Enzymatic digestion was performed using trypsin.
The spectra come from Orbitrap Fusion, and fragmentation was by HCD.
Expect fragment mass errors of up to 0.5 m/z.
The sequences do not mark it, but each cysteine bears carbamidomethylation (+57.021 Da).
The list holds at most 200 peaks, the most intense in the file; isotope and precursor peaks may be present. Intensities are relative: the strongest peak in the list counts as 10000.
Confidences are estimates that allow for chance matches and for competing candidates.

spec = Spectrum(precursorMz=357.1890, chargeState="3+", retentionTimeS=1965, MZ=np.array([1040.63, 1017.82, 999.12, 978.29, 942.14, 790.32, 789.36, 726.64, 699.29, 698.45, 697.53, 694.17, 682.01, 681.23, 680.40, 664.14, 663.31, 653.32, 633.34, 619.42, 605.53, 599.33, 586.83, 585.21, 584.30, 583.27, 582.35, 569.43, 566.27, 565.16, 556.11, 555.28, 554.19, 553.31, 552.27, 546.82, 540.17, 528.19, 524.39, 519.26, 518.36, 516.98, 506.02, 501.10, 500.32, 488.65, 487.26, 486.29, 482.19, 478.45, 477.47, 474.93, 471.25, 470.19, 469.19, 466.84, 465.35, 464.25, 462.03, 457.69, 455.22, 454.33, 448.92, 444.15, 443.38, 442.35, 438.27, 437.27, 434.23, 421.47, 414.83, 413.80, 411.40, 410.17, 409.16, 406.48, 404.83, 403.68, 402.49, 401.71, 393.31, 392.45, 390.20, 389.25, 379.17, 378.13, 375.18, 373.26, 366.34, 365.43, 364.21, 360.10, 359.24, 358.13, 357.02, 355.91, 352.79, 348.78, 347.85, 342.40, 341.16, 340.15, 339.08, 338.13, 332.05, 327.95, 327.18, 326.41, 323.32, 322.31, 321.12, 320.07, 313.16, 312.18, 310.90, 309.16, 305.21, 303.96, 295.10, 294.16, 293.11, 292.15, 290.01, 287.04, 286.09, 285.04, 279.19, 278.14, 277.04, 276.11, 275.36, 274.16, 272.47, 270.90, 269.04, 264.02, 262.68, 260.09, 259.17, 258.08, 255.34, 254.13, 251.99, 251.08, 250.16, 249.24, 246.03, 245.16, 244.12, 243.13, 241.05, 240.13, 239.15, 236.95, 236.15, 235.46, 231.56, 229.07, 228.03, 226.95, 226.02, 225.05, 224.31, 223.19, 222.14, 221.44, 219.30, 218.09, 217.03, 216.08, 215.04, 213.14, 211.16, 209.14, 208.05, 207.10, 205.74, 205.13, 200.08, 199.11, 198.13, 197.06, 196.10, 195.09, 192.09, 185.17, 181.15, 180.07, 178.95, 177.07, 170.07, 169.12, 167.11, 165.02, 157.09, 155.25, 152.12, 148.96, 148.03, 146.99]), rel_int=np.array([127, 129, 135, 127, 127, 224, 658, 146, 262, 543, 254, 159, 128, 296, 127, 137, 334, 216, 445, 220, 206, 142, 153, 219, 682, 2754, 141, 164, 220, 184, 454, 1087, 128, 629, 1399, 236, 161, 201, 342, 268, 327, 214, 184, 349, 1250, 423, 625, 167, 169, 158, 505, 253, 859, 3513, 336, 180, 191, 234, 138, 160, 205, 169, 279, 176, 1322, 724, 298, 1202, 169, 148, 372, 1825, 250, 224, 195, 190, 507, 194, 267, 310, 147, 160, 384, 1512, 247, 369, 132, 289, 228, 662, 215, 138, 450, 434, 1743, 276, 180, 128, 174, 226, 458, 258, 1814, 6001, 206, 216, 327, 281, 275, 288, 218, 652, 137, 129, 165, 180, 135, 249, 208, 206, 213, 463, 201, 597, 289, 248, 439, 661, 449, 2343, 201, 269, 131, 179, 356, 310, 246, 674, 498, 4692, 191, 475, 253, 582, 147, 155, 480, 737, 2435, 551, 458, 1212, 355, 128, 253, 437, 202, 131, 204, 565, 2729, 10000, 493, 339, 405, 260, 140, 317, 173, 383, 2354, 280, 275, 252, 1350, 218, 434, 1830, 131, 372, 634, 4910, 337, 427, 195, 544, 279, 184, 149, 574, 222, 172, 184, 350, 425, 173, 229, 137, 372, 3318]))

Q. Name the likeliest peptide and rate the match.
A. {"SHIVDEIEK": 0.99}

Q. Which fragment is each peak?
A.
- 146.99: y1
- 276.11: y2
- 389.25: y3
- 633.34: y5
- 225.05: b2
- 338.13: b3
- 437.27: b4
- 552.27: b5
- 681.23: b6
- 258.08: y2-H2O
- 208.05: b2-NH3
- 197.06: a2
- 390.20: y3 isotope
- 438.27: b4 isotope
- 553.31: b5 isotope

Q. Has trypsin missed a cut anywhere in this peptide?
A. Zero.

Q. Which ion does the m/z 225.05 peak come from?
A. For m/z 225.05, the assignment is b2: the first 2 residues (SH), charge 1+.

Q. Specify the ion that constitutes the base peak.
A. m/z 225.05 represents b2, namely the first 2 residues (SH), charge 1+.